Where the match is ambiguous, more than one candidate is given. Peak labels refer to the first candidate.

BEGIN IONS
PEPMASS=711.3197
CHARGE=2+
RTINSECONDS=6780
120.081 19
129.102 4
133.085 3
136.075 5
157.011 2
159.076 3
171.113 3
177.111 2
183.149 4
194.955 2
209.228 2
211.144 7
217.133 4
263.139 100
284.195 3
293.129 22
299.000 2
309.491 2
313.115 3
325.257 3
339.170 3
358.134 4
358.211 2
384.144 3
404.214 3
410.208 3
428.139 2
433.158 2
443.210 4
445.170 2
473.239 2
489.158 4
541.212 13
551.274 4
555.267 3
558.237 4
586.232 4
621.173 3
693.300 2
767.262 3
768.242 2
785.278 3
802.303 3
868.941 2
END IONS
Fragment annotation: 263.139 -> y2 | 410.208 -> y3 | 358.134 -> b4 | 445.170 -> b5 | 802.303 -> b9 | 428.139 -> b5-NH3 | 785.278 -> b9-NH3 | 159.076 -> a2 | 183.149 -> int PL-CO | 211.144 -> int PL | 358.211 -> int PLF | 473.239 -> int DPLF | 120.081 -> Imm-F
Sequence: DAGNSAGNDPLFPF
Chance of being right: 75%

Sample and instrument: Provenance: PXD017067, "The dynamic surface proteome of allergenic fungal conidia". Digestion protease: trypsin. Measurements were performed with Q Exactive as the instrument.